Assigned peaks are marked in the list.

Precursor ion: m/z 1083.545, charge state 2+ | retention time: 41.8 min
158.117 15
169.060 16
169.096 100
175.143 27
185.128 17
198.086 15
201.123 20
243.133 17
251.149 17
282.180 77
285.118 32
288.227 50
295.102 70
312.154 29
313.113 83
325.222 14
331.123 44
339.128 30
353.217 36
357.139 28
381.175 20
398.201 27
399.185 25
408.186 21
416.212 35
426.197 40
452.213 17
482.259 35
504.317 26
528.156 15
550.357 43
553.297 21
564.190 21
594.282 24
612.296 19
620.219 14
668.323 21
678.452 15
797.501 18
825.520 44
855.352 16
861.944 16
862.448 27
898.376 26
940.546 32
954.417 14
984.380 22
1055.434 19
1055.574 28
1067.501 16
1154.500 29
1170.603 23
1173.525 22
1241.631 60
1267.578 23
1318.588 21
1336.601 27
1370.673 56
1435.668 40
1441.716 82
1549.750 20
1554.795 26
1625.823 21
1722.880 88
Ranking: no peptide assigned
Observed mass: 2165.075 Da

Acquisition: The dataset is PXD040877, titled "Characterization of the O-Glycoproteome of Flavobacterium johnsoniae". Source organism: Flavobacterium johnsoniae UW101. Sample conditions: strain: UW101; material: soluble fraction; extract: SDS-PAGE gel bands, trypsin digest. Cleavage enzyme: trypsin. Spectra from Orbitrap Fusion Lumos.